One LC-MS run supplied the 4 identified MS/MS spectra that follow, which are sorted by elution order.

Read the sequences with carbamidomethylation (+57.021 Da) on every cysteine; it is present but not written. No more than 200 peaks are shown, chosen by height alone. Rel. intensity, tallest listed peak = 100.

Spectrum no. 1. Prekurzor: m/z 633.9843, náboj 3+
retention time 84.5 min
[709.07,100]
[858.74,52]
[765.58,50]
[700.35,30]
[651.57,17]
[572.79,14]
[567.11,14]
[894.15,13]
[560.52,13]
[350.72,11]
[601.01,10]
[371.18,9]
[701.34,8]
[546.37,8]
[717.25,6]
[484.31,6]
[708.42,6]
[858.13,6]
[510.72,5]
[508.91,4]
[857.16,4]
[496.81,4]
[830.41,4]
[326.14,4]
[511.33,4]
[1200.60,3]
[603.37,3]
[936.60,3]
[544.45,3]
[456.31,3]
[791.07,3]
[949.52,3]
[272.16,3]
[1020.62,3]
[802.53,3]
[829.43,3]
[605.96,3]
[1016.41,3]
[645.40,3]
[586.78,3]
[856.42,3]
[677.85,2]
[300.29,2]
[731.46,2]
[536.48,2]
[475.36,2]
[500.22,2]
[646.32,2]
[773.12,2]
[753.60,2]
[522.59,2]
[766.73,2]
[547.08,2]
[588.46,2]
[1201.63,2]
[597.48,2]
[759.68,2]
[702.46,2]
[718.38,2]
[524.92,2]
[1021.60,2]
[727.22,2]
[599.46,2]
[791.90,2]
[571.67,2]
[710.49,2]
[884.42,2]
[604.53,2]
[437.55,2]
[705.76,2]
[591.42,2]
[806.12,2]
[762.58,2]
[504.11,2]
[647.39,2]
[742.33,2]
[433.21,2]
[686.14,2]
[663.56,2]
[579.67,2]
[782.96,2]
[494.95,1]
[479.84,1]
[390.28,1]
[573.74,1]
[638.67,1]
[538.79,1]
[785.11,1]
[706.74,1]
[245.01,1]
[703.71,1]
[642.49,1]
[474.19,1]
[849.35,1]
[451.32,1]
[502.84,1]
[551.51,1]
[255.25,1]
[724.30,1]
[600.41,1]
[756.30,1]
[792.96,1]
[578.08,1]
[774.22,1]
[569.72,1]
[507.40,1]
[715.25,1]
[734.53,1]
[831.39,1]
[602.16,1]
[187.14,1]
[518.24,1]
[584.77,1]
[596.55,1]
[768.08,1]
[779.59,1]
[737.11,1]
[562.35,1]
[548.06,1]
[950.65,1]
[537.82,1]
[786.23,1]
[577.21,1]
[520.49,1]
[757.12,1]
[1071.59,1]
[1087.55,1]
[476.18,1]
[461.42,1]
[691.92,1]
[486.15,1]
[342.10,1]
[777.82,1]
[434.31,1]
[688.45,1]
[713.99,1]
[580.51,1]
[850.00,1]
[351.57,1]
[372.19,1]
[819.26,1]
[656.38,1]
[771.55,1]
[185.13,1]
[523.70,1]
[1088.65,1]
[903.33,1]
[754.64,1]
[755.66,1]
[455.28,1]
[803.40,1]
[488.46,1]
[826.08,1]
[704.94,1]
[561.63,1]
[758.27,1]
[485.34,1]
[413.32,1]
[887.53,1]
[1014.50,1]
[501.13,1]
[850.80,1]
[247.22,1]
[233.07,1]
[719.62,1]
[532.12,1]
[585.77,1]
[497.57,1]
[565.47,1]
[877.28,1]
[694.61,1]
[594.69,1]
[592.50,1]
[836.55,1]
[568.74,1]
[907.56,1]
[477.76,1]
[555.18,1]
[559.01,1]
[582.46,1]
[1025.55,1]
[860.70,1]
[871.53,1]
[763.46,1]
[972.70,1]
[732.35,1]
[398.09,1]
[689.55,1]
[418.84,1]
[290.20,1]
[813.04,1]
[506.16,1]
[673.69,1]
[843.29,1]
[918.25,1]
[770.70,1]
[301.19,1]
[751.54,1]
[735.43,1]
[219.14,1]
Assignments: 546.37 -> y_4 | 603.37 -> y_5 | 700.35 -> y_6 | 350.72 -> y_6++ | 829.43 -> y_7 | 651.57 -> y_11++ | 709.07 -> y_12++ | 765.58 -> y_13++ | 858.74 -> y_14++ | 572.79 -> y_14+++ | 894.15 -> y_15++ | 371.18 -> b_3 | 484.31 -> b_4 | 1200.60 -> b_10 | 601.01 -> b_10++ | 677.85 -> b_12++ | 372.19 -> b_3 isotope | 485.34 -> b_4 isotope | 604.53 -> y_5 isotope | 701.34 -> y_6 isotope | 1201.63 -> b_10 isotope
Plausible peptides:
* IAWLN(deam)GRCVEPGIERE (0.95)
Elemental formula: C82H130N24O26S | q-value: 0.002 | Protein match: GMP synthase [glutamine-hydrolyzing] (gua2, Q9P772) | Position in protein: 102-117 | Neutral mass: 1898.931 Da | Order not shown by the fragments: G6-V9, I13-E16

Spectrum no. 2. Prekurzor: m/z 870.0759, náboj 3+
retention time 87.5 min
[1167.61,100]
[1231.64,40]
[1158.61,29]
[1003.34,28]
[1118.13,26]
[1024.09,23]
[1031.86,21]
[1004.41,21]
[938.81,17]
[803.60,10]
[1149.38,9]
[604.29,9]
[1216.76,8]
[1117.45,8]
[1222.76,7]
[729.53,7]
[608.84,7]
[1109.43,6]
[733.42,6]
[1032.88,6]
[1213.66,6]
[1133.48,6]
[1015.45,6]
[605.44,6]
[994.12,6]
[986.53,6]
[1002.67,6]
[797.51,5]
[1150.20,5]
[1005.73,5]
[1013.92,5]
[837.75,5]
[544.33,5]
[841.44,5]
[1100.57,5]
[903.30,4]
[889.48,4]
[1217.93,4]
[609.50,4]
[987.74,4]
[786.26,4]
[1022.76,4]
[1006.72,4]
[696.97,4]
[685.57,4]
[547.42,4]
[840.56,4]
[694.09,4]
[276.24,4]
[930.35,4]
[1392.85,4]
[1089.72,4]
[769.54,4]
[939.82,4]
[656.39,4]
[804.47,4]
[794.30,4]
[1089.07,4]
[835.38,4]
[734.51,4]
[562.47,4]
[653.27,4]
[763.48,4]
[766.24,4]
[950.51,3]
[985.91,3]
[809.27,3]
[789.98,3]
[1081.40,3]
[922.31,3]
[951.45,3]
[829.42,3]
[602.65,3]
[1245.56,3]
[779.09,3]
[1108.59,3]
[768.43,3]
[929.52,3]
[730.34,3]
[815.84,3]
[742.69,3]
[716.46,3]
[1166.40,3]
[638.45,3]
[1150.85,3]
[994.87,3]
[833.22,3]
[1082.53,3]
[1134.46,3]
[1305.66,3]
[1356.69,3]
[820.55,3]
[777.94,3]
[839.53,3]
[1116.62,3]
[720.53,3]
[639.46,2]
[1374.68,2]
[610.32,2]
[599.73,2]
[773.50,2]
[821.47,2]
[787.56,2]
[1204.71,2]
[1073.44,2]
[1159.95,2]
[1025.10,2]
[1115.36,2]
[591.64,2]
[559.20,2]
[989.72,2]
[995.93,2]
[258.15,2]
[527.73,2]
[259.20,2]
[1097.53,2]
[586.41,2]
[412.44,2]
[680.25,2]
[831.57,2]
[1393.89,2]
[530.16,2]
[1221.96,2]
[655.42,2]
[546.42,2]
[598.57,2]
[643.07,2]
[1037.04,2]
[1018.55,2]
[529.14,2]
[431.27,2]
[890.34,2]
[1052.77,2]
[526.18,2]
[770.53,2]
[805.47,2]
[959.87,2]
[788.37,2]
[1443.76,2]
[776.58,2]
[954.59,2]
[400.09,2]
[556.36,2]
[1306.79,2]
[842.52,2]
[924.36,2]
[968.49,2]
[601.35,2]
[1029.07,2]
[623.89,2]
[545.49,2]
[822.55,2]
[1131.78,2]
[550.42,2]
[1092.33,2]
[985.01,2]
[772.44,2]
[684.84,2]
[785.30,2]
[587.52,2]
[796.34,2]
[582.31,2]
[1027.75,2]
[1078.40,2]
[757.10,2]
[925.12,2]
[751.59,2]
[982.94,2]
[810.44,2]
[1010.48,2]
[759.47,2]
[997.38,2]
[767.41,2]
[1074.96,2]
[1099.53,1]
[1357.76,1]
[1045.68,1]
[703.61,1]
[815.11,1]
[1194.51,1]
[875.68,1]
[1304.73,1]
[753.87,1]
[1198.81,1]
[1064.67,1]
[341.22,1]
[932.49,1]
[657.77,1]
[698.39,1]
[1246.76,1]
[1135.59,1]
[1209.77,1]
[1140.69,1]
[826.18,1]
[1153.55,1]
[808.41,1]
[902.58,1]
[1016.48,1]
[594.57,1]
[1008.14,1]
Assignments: 276.24 -> y_2 | 604.29 -> y_6 | 889.48 -> y_8 | 1133.48 -> y_10 | 1305.66 -> y_12 | 803.60 -> y_15++ | 1024.09 -> y_20++ | 562.47 -> b_5 | 1216.76 -> b_12 | 1031.86 -> b_20++ | 938.81 -> b_18++ or y_18++ | 1003.34 -> b_19++ or b_10 | 890.34 -> y_8 isotope | 1134.46 -> y_10 isotope | 1217.93 -> b_12 isotope | 1306.79 -> y_12 isotope
Plausible peptides:
* LFTSIGNAAQNVSTAEDREGN(deam)GVQE (0.90)
Elemental formula: C107H170N32O44 | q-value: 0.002 | Protein match: Zinc finger chaperone zpr1 (zpr1, O13724) | Position in protein: 9-33 | Neutral mass: 2607.206 Da | Order not shown by the fragments: L1-I5, G6-Q10, N11-V12, T14-A15, E16-D17, R18-E19, N21-V23, Q24-E25

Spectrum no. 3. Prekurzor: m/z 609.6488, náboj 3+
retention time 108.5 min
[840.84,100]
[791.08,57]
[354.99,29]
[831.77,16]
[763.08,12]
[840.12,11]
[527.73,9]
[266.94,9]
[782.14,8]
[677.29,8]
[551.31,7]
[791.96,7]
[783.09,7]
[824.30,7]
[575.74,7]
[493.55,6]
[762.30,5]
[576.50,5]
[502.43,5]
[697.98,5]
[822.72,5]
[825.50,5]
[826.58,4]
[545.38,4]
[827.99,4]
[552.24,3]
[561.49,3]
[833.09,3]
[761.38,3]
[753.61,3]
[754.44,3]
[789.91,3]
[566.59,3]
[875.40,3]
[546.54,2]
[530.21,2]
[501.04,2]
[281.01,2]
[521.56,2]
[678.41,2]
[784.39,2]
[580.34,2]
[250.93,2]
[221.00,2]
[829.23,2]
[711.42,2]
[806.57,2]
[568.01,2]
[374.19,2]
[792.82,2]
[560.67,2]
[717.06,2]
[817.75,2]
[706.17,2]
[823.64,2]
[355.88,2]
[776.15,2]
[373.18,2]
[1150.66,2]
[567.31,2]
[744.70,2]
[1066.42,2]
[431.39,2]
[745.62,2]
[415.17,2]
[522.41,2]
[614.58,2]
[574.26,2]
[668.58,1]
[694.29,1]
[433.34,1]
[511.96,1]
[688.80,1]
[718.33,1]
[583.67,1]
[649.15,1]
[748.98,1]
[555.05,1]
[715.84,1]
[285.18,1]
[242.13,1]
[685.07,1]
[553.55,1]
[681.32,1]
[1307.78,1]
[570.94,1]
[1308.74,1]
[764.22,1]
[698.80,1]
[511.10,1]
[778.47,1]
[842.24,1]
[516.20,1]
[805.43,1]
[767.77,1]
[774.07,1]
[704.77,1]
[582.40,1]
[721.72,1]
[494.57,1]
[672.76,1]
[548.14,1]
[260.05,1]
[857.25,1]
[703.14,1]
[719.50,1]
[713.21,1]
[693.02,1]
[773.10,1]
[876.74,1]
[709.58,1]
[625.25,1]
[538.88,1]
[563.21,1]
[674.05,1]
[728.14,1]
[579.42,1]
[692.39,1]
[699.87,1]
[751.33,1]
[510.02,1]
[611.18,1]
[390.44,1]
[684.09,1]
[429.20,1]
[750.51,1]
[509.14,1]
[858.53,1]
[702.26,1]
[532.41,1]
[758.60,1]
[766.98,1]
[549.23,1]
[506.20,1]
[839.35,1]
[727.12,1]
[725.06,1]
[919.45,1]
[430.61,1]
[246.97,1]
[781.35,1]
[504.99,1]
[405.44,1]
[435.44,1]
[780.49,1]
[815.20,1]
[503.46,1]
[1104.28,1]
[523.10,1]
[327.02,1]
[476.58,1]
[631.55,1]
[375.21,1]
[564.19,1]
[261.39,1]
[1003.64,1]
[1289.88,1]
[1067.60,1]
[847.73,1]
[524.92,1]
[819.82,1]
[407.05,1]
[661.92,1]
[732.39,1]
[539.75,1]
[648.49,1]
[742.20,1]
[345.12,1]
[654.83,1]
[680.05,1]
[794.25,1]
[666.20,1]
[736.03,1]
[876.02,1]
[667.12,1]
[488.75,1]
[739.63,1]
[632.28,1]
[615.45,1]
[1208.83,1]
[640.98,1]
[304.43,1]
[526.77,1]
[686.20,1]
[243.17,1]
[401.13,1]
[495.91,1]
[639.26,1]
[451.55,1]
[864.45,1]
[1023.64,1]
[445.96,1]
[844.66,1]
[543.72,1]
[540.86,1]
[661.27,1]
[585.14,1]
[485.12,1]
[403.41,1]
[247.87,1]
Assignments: 580.34 -> y_5 | 677.29 -> y_6 | 824.30 -> y_7 | 784.39 -> y_13++ | 827.99 -> y_14++ | 761.38 -> b_7 | 875.40 -> b_8 | 502.43 -> b_9++ | 575.74 -> b_10++ | 697.98 -> b_12++ | 762.30 -> b_13++ | 791.08 -> b_14++ | 527.73 -> b_14+++ | 840.84 -> b_15++ | 354.99 -> b_4-H2O | 782.14 -> b_14-H2O++ | 831.77 -> b_15-H2O++ | 355.88 -> b_4-H2O isotope | 678.41 -> y_6 isotope
Plausible peptides:
* N(deam)GSIKLFNKFPFEGVE (0.95)
Elemental formula: C86H127N19O25 | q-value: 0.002 | Protein match: Small ribosomal subunit protein uS7A (rps5, O14277) | Position in protein: 15-30 | Neutral mass: 1825.925 Da | Order not shown by the fragments: N1-G2, I4-F7

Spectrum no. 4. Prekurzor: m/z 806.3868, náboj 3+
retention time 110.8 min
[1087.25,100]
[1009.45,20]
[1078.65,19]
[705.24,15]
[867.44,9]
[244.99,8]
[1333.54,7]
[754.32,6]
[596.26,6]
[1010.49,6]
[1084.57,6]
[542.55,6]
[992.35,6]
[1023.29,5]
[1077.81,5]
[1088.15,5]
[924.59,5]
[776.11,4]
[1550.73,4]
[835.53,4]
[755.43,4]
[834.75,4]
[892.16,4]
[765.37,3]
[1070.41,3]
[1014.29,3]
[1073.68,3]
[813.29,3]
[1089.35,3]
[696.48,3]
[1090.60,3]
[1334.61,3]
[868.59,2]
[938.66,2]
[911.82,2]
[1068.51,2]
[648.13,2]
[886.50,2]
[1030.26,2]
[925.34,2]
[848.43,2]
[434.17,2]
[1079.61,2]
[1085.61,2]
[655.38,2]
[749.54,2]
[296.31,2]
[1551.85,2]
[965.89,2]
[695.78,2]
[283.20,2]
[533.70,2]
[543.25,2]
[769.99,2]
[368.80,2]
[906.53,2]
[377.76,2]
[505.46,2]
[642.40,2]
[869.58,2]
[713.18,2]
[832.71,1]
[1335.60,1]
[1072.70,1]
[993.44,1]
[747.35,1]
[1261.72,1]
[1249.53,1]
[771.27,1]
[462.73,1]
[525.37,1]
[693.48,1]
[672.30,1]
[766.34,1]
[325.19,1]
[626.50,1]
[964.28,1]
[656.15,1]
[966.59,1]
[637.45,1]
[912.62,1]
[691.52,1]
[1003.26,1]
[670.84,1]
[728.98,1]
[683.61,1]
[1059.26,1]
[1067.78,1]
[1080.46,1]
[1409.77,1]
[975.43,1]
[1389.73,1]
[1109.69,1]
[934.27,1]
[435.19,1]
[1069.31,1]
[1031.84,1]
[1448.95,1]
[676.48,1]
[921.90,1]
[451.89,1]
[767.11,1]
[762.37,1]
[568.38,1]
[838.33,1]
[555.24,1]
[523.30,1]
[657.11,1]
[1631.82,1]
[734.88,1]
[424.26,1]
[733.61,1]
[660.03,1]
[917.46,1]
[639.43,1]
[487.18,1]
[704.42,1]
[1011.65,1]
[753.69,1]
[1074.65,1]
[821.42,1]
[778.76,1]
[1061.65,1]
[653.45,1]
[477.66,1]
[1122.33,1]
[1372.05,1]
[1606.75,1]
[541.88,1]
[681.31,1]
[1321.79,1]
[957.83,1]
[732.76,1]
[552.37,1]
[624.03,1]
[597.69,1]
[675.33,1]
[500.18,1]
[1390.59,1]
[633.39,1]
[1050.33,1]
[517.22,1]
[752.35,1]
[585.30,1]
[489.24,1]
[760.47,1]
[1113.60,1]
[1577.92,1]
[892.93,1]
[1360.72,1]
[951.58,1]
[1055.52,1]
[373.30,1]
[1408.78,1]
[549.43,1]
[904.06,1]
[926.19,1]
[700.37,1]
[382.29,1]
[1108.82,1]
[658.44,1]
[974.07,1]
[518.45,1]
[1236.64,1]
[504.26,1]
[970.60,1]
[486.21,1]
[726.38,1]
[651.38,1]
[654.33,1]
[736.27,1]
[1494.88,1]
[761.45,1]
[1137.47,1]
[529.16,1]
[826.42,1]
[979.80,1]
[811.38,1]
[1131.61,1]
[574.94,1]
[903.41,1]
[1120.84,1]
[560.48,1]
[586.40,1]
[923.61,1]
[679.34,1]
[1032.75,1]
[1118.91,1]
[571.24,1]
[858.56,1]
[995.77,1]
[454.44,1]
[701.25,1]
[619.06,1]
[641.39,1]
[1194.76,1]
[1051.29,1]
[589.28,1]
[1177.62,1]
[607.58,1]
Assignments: 244.99 -> y_2 | 1009.45 -> y_8 | 1333.54 -> y_11 | 1550.73 -> y_13 | 596.26 -> b_6 | 754.32 -> b_8 | 867.44 -> b_9 | 434.17 -> b_9++ | 924.59 -> b_10 | 1084.57 -> b_11 | 705.24 -> b_14++ | 1023.29 -> b_19++ | 1087.25 -> b_20++ | 992.35 -> y_8-NH3 | 755.43 -> b_8 isotope | 868.59 -> b_9 isotope | 993.44 -> y_8-NH3 isotope | 1010.49 -> y_8 isotope | 1085.61 -> b_11 isotope | 1334.61 -> y_11 isotope | 1551.85 -> y_13 isotope
Plausible peptides:
* N(deam)GKPVVSAIGCPNLPYDFNQPE (0.90)
Elemental formula: C107H161N27O35S | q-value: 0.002 | Protein match: 3'(2'),5'-bisphosphate nucleotidase (tol1, O94505) | Position in protein: 159-180 | Neutral mass: 2416.139 Da | Order not shown by the fragments: N1-V6, S7-A8, P12-L14, P15-N19, P21-E22

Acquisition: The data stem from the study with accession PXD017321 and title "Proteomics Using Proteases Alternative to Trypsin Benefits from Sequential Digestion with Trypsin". organism=Schizosaccharomyces pombe OY26. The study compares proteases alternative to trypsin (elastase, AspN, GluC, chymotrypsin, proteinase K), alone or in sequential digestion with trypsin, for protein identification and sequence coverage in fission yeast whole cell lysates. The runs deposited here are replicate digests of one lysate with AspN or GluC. The sample: strain: oy26; material: whole cell lysate; extract: in-gel digest with GluC. Peptides were generated by digestion with Glu-C. Which instrument and fragmentation? LTQ Orbitrap Elite and CID. Fragment m/z values are accurate only to about 0.5.